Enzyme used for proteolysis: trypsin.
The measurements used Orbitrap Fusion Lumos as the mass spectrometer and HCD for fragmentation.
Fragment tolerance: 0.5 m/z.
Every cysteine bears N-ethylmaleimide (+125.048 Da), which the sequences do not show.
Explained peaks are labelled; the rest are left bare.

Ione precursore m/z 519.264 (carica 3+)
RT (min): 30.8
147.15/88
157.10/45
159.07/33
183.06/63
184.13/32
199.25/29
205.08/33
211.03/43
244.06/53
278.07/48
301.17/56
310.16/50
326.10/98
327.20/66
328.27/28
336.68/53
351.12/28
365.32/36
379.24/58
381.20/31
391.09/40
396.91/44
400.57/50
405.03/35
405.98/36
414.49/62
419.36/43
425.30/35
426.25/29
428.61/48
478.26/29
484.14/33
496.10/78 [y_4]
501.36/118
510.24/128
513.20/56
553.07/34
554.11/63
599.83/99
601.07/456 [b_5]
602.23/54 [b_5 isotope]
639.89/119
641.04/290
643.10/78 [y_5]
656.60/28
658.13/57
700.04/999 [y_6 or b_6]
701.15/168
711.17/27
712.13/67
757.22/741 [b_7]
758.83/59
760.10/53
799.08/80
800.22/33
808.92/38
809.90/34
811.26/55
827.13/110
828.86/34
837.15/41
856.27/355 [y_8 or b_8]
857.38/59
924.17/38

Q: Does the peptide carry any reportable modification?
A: No modifications to list.

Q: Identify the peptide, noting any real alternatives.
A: VRESEVGVGFDAYK [99%]

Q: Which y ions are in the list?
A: y4 and y5.